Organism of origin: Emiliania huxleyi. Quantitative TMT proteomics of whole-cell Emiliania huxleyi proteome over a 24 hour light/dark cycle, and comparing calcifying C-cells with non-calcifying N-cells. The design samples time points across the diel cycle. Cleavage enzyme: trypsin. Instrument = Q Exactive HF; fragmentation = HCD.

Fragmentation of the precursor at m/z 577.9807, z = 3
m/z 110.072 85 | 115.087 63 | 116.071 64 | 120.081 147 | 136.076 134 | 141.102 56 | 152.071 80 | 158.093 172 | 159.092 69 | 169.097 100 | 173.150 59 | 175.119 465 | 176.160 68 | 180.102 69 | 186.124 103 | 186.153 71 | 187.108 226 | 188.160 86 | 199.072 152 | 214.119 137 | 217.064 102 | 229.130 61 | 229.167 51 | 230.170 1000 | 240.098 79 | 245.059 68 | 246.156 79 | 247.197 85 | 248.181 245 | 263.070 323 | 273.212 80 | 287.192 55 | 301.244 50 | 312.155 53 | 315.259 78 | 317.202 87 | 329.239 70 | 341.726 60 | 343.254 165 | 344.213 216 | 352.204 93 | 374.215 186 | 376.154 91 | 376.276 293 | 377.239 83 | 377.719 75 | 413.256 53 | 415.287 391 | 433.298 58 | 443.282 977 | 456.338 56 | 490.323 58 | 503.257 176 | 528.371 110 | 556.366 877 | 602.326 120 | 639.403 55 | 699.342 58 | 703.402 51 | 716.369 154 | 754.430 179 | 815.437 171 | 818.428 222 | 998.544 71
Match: [TMT6plex]-GGVIM[Oxidation]DVVNVEQAR, almost certain
Elemental formula: C70[13C]4H127N20[15N]O24S; Mass error: +0.8 ppm; Explained intensity: 64%; Backbone bonds with an ion: 13 of 13; Protein match: pyridoxal 5'-phosphate synthase (glutamine hydrolyzing) (EMIHUDRAFT_426056, R1BXE3); Measured neutral mass: 1730.920 Da; Residues whose order the peaks leave open: none
Annotation:
- 158.093: y1-NH3
- 175.119: y1
- 186.124: internal VN-CO
- 214.119: internal VN
- 229.130: y2-NH3
- 230.170: intact tag
- 246.156: y2
- 263.070: internal M[Oxidation]D
- 287.192: b1
- 344.213: b2
- 374.215: y3
- 376.154: internal IM[Oxidation]D
- 415.287: a3
- 443.282: b3
- 503.257: y4
- 528.371: a4
- 556.366: b4
- 602.326: y5
- 639.403: b5-CH4SO
- 699.342: y6-NH3
- 703.402: b5
- 716.369: y6
- 754.430: b6-CH4SO
- 815.437: y7
- 818.428: b6